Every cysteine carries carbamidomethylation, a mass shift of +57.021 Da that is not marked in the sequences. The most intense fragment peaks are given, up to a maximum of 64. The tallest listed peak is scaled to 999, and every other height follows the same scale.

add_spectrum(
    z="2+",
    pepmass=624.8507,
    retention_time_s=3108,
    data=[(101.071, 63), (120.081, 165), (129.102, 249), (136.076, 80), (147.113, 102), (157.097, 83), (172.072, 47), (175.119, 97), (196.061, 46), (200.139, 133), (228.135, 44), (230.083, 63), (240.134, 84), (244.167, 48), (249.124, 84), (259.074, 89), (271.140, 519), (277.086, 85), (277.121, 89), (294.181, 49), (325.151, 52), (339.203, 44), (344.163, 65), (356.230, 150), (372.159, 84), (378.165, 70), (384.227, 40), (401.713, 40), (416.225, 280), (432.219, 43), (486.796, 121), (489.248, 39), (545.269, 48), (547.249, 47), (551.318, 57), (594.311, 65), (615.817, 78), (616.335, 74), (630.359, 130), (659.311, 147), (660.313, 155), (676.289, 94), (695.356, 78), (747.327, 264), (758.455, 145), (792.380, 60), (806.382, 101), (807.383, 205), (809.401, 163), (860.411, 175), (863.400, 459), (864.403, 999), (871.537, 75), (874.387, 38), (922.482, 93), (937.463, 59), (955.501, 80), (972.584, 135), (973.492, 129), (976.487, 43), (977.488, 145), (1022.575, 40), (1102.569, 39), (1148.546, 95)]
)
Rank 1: FETLKNELVR 99%
PTMs: none
Precursor error: -0.4 ppm
Matched intensity: 16%
Cleavages seen: 6 of 9
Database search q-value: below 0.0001
Protein's organism: Bacteroides intestinalis
Measured neutral mass: 1247.687 Da
Order not fixed by the main ion series: N6-V9
Peak assignments: 120.081 -> Imm-F; 758.455 -> y6; 972.584 -> y8; 630.359 -> y5; 486.796 -> y8++; 175.119 -> y1; 277.121 -> b2; 249.124 -> a2; 871.537 -> y7; 616.335 -> p-NH3++; 378.165 -> b3; 551.318 -> y9++
Another precursor seems to contribute: VGNIGFNEPGSR/2 at m/z 623.81, with 157.097 -> b2; 271.140 -> b3; 384.227 -> b4; 416.225 -> y4; 545.269 -> y5; 659.311 -> y6; 806.382 -> y7; 863.400 -> y8; 976.487 -> y9

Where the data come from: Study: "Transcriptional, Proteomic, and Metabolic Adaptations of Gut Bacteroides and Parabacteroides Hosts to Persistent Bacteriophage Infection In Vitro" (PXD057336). Digest: trypsin. MS instrument: Orbitrap Exploris 480 | fragmentation: HCD.